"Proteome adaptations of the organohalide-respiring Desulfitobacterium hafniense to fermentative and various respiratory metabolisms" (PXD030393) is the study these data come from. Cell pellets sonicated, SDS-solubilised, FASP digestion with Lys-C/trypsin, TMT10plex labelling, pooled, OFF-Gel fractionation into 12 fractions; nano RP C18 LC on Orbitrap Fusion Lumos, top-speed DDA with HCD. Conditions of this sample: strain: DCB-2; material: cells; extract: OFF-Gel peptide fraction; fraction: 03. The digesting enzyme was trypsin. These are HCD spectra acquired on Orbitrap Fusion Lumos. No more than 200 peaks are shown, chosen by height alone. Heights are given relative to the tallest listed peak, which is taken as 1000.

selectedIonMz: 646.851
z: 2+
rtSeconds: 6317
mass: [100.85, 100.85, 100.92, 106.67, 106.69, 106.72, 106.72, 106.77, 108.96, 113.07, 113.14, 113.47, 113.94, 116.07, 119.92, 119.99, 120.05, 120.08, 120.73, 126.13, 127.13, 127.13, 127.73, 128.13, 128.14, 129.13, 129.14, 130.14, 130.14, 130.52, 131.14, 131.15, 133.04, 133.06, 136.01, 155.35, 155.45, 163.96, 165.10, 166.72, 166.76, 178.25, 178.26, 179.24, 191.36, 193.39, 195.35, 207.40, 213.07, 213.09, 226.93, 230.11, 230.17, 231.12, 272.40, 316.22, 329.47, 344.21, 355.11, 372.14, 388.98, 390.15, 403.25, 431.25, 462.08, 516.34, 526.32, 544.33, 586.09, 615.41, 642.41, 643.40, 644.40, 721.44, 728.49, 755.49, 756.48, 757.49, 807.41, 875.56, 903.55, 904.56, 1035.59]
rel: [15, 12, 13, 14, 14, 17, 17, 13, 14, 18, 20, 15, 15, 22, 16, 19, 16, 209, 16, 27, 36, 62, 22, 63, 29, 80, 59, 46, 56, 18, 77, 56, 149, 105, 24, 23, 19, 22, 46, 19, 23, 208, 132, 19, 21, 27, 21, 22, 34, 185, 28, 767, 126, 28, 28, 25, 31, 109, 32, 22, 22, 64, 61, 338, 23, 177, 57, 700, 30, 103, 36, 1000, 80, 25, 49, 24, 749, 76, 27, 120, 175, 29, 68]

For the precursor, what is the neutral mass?
M = (m/z − 1.00728) × 2 = 1291.687 Da.

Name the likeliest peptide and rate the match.
(tmt)-NSLVLFC(cam)PN
Estimated confidence: confident, 99%
Alternatives: none close

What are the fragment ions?
b4+ (643.40), y2+ (230.11), b5+ (756.48), b3+ (544.33), b2+ (431.25), F immonium (120.08), y2-NH3+ (213.09), a3+ (516.34), b6+ (903.55), C(cam) immonium (133.04), cleaved tag (230.17), a6+ (875.56), b1+ (344.21), y1+ (133.06), a4+ (615.41), b4+ iso1 (644.40), tag reporter (129.13), tag reporter (131.14), b5+ iso1 (757.49), y3+ (390.15), tag reporter (128.13), tag reporter (127.13), a2+ (403.25), tag reporter (129.14), b3-H2O+ (526.32), tag reporter (130.14), tag reporter (131.15), a5+ (728.49), tag reporter (130.14), tag reporter (127.13), tag reporter (128.14), b6+ iso1 (904.56), y2+ iso1 (231.12), tag reporter (126.13), a1+ (316.22), y3-H2O+ (372.14)

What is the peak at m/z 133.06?
The ion at m/z 133.06 is y1+, corresponding to the last residue (N), charge 1+.

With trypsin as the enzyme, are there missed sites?
Missed cleavages: none.

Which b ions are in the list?
b1, b2, b3, b4, b5 and b6.

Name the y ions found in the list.
y1, y2 and y3.